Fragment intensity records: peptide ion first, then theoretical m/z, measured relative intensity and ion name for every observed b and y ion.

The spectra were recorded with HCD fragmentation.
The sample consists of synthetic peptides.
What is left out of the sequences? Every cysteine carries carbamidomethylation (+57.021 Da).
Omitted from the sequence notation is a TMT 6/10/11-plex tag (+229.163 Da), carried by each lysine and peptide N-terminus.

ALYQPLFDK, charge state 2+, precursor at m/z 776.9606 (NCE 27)
	301.207/270 = b(1)
	376.276/829 = y(1)
	414.291/420 = b(2)
	491.303/140 = y(2)
	577.355/390 = b(3)
	638.371/100 = y(3)
	705.413/949 = b(4)
	751.455/40 = y(4)
	848.508/999 = y(5)
	915.550/80 = b(6)
	976.567/180 = y(6)
	1062.619/40 = b(7)
	1139.630/210 = y(7)
	1177.646/370 = b(8)
	1252.714/140 = y(8)

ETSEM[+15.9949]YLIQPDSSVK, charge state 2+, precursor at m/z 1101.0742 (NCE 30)
	359.213/170 = b(1)
	376.276/320 = y(1)
	460.260/80 = b(2)
	475.344/80 = y(2)
	547.292/60 = b(3)
	562.376/110 = y(3)
	649.408/440 = y(4)
	676.335/170 = b(4)
	764.435/30 = y(5)
	823.370/100 = b(5)
	861.488/999 = y(6)
	986.434/120 = b(6)
	989.547/400 = y(7)
	1099.518/250 = b(7)
	1102.631/200 = y(8)
	1212.602/300 = b(8)
	1215.715/130 = y(9)
	1340.661/230 = b(9)
	1378.778/70 = y(10)
	1552.740/70 = b(11)

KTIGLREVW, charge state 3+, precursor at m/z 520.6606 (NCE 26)
	205.097/964 = y(1)
	294.218/758 = b(1)²⁺
	304.166/172 = y(2)
	344.742/551 = b(2)²⁺
	401.284/999 = b(3)²⁺
	429.794/275 = b(4)²⁺
	486.336/413 = b(5)²⁺
	628.908/138 = b(7)²⁺
	678.442/379 = b(8)²⁺
	759.415/758 = y(6)
	872.499/275 = y(7)
	973.547/551 = y(8)

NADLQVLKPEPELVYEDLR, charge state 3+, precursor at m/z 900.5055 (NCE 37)
	175.119/220 = y(1)
	288.203/999 = y(2)
	344.213/140 = b(1)
	403.230/60 = y(3)
	415.250/70 = b(2)
	530.277/440 = b(3)
	532.273/30 = y(4)
	567.295/10 = y(9)²⁺
	643.361/130 = b(4)
	670.919/529 = b(8)²⁺
	695.336/40 = y(5)
	719.445/20 = b(9)²⁺
	771.420/330 = b(5)
	783.966/190 = b(10)²⁺
	794.404/30 = y(6)
	858.972/80 = y(12)²⁺
	870.488/250 = b(6)
	897.014/100 = b(12)²⁺
	907.488/70 = y(7)
	915.514/50 = y(13)²⁺
	953.556/90 = b(13)²⁺
	965.048/20 = y(14)²⁺
	983.572/160 = b(7)
	1003.090/60 = b(14)²⁺
	1029.078/10 = y(15)²⁺
	1036.531/20 = y(8)
	1085.620/60 = y(16)²⁺
	1133.584/240 = y(9)
	1206.657/100 = b(17)²⁺
	1262.626/40 = y(10)
	1340.830/40 = b(8)
	1359.679/420 = y(11)

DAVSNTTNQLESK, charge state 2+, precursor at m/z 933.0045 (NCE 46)
	345.197/999 = b(1)
	376.276/160 = y(1)
	416.234/789 = b(2)
	463.308/250 = y(2)
	515.303/390 = b(3)
	592.350/100 = y(3)
	602.335/190 = b(4)
	705.434/50 = y(4)
	716.378/170 = b(5)
	817.425/60 = b(6)
	833.493/20 = y(5)
	918.473/20 = b(7)
	947.536/10 = y(6)
	1032.516/40 = b(8)
	1048.584/10 = y(7)
	1160.574/10 = b(9)

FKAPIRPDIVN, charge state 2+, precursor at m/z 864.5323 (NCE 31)
	377.239/50 = b(1)
	508.339/10 = b(5)²⁺
	557.293/20 = y(5)
	586.389/180 = b(6)²⁺
	676.417/30 = y(10)²⁺
	692.429/999 = b(8)²⁺
	713.394/20 = y(6)
	734.497/80 = b(2)
	748.971/220 = b(9)²⁺
	798.505/380 = b(10)²⁺
	805.534/70 = b(3)
	923.531/50 = y(8)
	994.568/50 = y(9)
	1015.670/20 = b(5)
	1351.826/20 = y(10)

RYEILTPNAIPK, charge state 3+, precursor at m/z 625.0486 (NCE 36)
	237.168/100 = y(2)²⁺
	339.692/60 = b(3)²⁺
	376.276/170 = y(1)
	386.271/20 = b(1)
	396.234/40 = b(4)²⁺
	452.776/60 = b(5)²⁺
	473.328/999 = y(2)
	503.300/120 = b(6)²⁺
	551.827/30 = b(7)²⁺
	586.413/60 = y(3)
	608.848/340 = b(8)²⁺
	644.367/210 = b(9)²⁺
	657.450/40 = y(4)
	700.909/40 = b(10)²⁺
	771.493/20 = y(5)
	791.461/30 = b(4)
	868.545/40 = y(6)
	904.545/30 = b(5)
	1005.593/70 = b(6)
	1287.726/20 = b(9)

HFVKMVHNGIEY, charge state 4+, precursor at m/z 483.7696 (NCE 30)
	182.081/310 = y(1)
	324.213/30 = b(4)³⁺
	367.229/50 = b(1)
	367.893/30 = b(5)³⁺
	400.916/20 = b(6)³⁺
	446.602/120 = b(7)³⁺
	484.616/240 = b(8)³⁺
	485.816/50 = b(4)²⁺
	503.624/999 = b(9)³⁺
	514.298/30 = b(2)
	541.318/120 = b(10)³⁺
	551.336/110 = b(5)²⁺
	584.332/210 = b(11)³⁺
	600.870/240 = b(6)²⁺
	660.353/10 = y(9)²⁺
	669.399/70 = b(7)²⁺
	726.421/10 = b(8)²⁺
	754.932/30 = b(9)²⁺

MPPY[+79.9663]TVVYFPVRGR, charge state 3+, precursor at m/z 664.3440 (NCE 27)
	175.119/50 = y(1)
	194.624/40 = y(3)²⁺
	232.140/80 = y(2)
	292.685/410 = y(5)²⁺
	361.211/999 = b(1)
	366.219/370 = y(6)²⁺
	388.242/20 = y(3)
	447.751/400 = y(7)²⁺
	458.263/20 = b(2)
	487.310/20 = y(4)
	497.285/280 = y(8)²⁺
	546.819/30 = y(9)²⁺
	584.363/140 = y(5)
	597.343/10 = y(10)²⁺
	731.431/50 = y(6)
	798.346/10 = b(4)
	815.911/969 = y(13)²⁺
	880.446/40 = b(12)²⁺
	894.494/50 = y(7)
	899.394/40 = b(5)
	908.957/20 = b(13)²⁺
	998.462/80 = b(6)
	1097.530/70 = b(7)
	1260.594/30 = b(8)
	1407.662/30 = b(9)

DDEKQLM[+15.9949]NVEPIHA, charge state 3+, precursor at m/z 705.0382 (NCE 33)
	227.114/999 = y(2)
	340.198/30 = y(3)
	345.197/90 = b(1)
	437.251/140 = y(4)
	460.224/140 = b(2)
	473.766/100 = b(4)²⁺
	537.795/260 = b(5)²⁺
	566.293/10 = y(5)
	589.267/40 = b(3)
	594.337/280 = b(6)²⁺
	667.855/130 = b(7)²⁺
	724.876/280 = b(8)²⁺
	774.411/130 = b(9)²⁺
	838.932/280 = b(10)²⁺
	887.458/60 = b(11)²⁺
	944.000/40 = b(12)²⁺
	946.525/20 = b(4)
	1074.583/20 = b(5)
	1187.667/20 = b(6)